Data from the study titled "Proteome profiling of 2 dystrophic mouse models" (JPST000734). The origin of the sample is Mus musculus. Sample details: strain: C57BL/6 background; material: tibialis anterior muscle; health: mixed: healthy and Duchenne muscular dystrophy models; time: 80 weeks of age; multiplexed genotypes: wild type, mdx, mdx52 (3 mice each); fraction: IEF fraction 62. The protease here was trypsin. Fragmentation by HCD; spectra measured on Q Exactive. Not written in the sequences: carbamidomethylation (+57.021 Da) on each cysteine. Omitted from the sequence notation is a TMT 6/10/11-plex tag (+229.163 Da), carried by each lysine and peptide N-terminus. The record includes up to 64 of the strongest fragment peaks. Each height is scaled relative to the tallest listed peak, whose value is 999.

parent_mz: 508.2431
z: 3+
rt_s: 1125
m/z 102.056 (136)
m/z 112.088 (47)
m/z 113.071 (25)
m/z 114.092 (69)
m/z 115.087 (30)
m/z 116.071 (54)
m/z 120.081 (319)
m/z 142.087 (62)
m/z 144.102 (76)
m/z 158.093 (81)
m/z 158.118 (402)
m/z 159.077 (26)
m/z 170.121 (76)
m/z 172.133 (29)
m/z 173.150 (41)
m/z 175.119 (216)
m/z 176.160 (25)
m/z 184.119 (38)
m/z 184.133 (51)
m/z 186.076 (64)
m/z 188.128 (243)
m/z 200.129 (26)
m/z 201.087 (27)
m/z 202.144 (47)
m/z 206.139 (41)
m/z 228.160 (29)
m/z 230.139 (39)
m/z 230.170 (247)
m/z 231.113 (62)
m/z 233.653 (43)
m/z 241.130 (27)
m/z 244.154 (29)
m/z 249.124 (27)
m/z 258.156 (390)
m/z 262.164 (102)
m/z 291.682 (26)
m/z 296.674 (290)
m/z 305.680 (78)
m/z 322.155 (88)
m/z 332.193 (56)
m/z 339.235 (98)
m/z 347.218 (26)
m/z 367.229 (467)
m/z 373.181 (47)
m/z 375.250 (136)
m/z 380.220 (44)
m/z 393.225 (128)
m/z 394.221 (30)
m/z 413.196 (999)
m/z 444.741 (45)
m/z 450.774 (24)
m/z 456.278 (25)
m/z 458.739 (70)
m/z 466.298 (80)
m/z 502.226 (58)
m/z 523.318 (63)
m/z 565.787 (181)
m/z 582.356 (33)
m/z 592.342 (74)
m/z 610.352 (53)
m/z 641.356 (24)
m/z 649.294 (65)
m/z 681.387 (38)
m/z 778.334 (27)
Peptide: HVGSAEFEDM[Oxidation]R
Confidence: almost certain, 98%
Modified residues: oxidation on M10 | Calculated mass: 1521.7085 Da | Mass error: -0.7 ppm | Backbone bonds with an ion: 7 of 10 | From protein: Collagen alpha-6(VI) chain (Col6a6, Q8C6K9) | Location: 1974-1984 | Species: Mus musculus
Peaks accounted for: imm E = 102.056 | imm R-NH3 = 112.088 | imm F = 120.081 | y1-NH3 = 158.093 | y1 = 175.119 | b1(2+) = 184.119 | cleaved tag = 230.170 | b2(2+) = 233.653 | y2-CH4SO = 258.156 | b3(2+) = 262.164 | b4-H2O(2+) = 296.674 | b4(2+) = 305.680 | y2 = 322.155 | b5-H2O(2+) = 332.193 | a1 = 339.235 | b1 = 367.229 | y3-CH4SO = 373.181 | b2 = 466.298 | y4-CH4SO = 502.226 | b3 = 523.318 | a4 = 582.356 | b4-H2O = 592.342 | b4 = 610.352 | y5-CH4SO = 649.294 | b5 = 681.387 | y6-CH4SO = 778.334